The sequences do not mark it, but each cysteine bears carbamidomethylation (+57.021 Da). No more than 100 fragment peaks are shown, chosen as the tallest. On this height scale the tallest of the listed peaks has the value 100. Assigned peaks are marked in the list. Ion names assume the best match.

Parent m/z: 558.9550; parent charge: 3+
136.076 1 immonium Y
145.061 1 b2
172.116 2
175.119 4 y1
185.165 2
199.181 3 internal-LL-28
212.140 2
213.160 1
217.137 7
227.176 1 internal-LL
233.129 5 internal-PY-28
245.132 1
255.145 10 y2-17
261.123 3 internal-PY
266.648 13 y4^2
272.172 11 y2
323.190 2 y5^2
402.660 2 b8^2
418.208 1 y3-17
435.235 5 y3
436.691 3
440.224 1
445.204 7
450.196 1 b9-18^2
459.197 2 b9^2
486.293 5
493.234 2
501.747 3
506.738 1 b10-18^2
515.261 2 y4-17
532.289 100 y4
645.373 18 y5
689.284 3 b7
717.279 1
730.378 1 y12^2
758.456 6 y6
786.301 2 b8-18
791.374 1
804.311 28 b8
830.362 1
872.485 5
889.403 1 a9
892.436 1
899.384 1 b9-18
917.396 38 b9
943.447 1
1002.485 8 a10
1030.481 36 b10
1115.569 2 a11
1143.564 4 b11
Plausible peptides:
1. SGASRDDDLLLPYPR | secure
Mods: none
Calculated mass: 1673.8373 Da
Share of listed intensity explained: 87%
Bonds covered: 10 of 14
From protein: N-acetylglucosamine-1-phosphodiester alpha-N-acetylglucosaminidase (NAGPA, Q9UK23)
Protein's organism: Homo sapiens
Stretches of unproven order: S1-G2, S4-D7

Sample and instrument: The sample was sourced from Homo sapiens. Fragmentation used: HCD.